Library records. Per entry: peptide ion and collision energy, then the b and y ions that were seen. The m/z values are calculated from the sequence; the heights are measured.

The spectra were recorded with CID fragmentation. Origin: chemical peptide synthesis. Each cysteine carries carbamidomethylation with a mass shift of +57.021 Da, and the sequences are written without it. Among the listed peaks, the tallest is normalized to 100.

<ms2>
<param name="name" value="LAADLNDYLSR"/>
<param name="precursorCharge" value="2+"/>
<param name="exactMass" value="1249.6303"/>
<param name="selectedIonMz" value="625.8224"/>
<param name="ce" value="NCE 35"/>
<mz>185.128 256.166 262.151 327.166 371.193 375.235 440.730 484.277 498.243 533.762 538.298 569.280 598.320 653.325 713.346 767.368 876.410 880.452 989.494 995.479 1066.516 1076.526 1137.553</mz>
<intensity>7 6 21 1 21 27 9 24 6 52 30 22 22 30 10 100 15 36 22 46 67 3 10</intensity>
<ann>"b2" "b3" "y2" "y5++" "b4" "y3" "y7++" "b5" "y8++" "y9++" "y4" "y10++" "b6" "y5" "b7" "y6" "b8" "y7" "b9" "y8" "y9" "b10" "y10"</ann>
</ms2>

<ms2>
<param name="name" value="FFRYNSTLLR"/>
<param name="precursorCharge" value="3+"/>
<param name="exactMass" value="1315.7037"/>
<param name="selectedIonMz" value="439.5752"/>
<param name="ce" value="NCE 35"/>
<mz>175.119 201.147 251.671 288.203 295.144 364.679 401.287 408.195 433.740 451.245 458.719 502.335 511.791 515.261 585.325 589.367 728.352 815.383</mz>
<intensity>10 5 10 57 19 29 100 24 48 10 5 86 95 19 76 33 14 10</intensity>
<ann>"y1" "y3++" "y4++" "y2" "b2" "b5++" "y3" "b6++" "y7++" "b3" "b7++" "y4" "y8++" "b8++" "y9++" "y5" "b5" "b6"</ann>
</ms2>

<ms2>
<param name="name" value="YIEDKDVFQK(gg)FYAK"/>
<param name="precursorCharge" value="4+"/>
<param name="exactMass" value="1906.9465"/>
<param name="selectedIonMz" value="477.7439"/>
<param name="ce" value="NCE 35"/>
<mz>147.113 218.150 264.644 277.155 300.164 325.163 349.187 381.213 382.677 385.713 406.197 420.552 432.211 449.743 460.898 463.250 501.593 505.745 509.921 521.224 523.277 528.282 544.607 564.275 569.774 572.811 582.302 587.954 630.325 649.319 690.843 694.372 751.886 764.346 770.420 816.407 863.415 898.478</mz>
<intensity>5 10 2 30 1 3 33 29 6 6 11 4 6 51 13 100 18 6 6 6 30 39 77 7 13 14 68 8 14 5 2 4 6 8 12 5 6 3</intensity>
<ann>"y1" "y2" "y4++" "b2" "y6+++" "b5++" "y7+++" "y3" "b6++" "y5++" "b3" "y9+++" "b7++" "y6++" "b10+++" "y10+++" "y11+++" "b8++" "b11+++" "b4" "y7++" "y4" "y12+++" "b12+++" "b9++" "y8++" "y13+++" "b13+++" "y9++" "b5" "b10++" "y10++" "y11++" "b6" "y5" "y12++" "b7" "y6"</ann>
</ms2>

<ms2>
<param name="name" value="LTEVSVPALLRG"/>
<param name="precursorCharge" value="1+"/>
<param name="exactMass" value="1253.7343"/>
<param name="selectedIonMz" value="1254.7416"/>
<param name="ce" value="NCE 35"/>
<mz>458.309 626.398 725.467 812.499 911.567 1023.608 1040.610 1141.658 1179.710</mz>
<intensity>2 13 8 6 100 1 7 3 25</intensity>
<ann>"y4" "y6" "y7" "y8" "y9" "b10" "y10" "y11" "b11"</ann>
</ms2>

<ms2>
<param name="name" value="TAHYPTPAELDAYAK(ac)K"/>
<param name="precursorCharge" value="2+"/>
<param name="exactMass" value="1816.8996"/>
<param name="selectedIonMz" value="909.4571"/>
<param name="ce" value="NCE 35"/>
<mz>310.151 388.255 473.214 541.269 551.319 574.303 622.356 634.301 671.315 673.354 715.833 737.383 754.885 768.367 823.415 836.404 839.405 850.467 858.933 968.447 979.509 1050.547 1081.531 1147.599 1196.558 1248.647 1267.595 1345.700 1430.659 1501.696 1508.763 1671.801</mz>
<intensity>13 2 18 2 5 2 9 6 3 2 2 2 15 2 27 6 1 4 1 4 1 3 2 9 10 4 2 100 3 2 15 1</intensity>
<ann>"b3" "y3" "b4" "b10++" "y4" "y10++" "y5" "b12++" "b6" "y12++" "b13++" "y6" "y13++" "b7" "y14++" "b15++" "b8" "y7" "y15++" "b9" "y8" "y9" "b10" "y10" "b11" "y11" "b12" "y12" "b13" "b14" "y13" "b15"</ann>
</ms2>

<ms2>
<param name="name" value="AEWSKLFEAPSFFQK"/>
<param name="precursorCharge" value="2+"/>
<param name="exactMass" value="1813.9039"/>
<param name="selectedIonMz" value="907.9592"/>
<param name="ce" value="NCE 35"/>
<mz>275.171 387.166 422.240 474.198 496.248 550.774 569.308 602.293 607.316 656.340 671.364 697.343 715.377 753.393 770.877 807.919 824.430 834.906 862.446 872.441 953.473 991.488 1062.526 1100.541 1159.578 1213.625 1246.610 1341.720 1393.679 1428.752 1540.747 1614.832 1668.806</mz>
<intensity>1 6 8 14 2 1 7 10 6 5 12 23 52 99 2 28 85 4 35 8 45 38 48 100 3 78 4 12 10 7 8 1 5</intensity>
<ann>"y2" "b3" "y3" "b4" "b8++" "y9++" "y4" "b5" "y10++" "y5" "y11++" "b12++" "b6" "y6" "b13++" "y13++" "y7" "b14++" "b7" "y14++" "y8" "b8" "b9" "y9" "b10" "y10" "b11" "y11" "b12" "y12" "b13" "y13" "b14"</ann>
</ms2>

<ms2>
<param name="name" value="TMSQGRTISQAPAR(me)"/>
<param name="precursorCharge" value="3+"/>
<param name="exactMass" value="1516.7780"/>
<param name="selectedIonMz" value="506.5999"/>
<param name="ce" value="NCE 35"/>
<mz>233.095 278.664 320.127 322.180 357.224 428.262 429.246 438.224 448.186 481.740 535.807 545.769 556.320 581.288 599.836 629.814 643.352 661.309 708.872 875.440</mz>
<intensity>13 1 2 6 15 10 21 10 3 4 13 5 7 7 13 1 100 1 2 3</intensity>
<ann>"b2" "y5++" "b3" "y6++" "y3" "y4" "y8++" "b8++" "b4" "b9++" "y10++" "b10++" "y5" "b11++" "y11++" "b12++" "y6" "b6" "y13++" "b8"</ann>
</ms2>

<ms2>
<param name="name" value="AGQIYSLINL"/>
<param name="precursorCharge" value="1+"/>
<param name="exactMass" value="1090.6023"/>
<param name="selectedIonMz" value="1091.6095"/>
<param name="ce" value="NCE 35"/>
<mz>370.208 533.272 559.345 620.304 722.408 733.388 835.492 846.472 960.515 963.551</mz>
<intensity>2 7 3 6 8 36 1 100 35 2</intensity>
<ann>"b4" "b5" "y5" "b6" "y6" "b7" "y7" "b8" "b9" "y8"</ann>
</ms2>

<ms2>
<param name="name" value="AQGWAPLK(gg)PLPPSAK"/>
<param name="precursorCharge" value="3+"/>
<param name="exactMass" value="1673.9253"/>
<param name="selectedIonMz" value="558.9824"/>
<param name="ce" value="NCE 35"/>
<mz>200.103 250.147 257.124 355.216 402.235 443.204 476.285 483.761 499.287 514.241 532.827 581.353 588.830 611.294 612.372 616.872 637.356 709.424 724.378 729.399 738.422 764.917 966.516</mz>
<intensity>13 1 2 24 1 9 26 35 35 12 22 19 6 2 4 29 1 100 27 3 49 2 8</intensity>
<ann>"b2" "y5++" "b3" "y7++" "y4" "b4" "y8++" "b8++" "y5" "b5" "y9++" "y10++" "b10++" "b6" "y6" "y11++" "b11++" "y7" "b7" "b13++" "y13++" "b14++" "b8"</ann>
</ms2>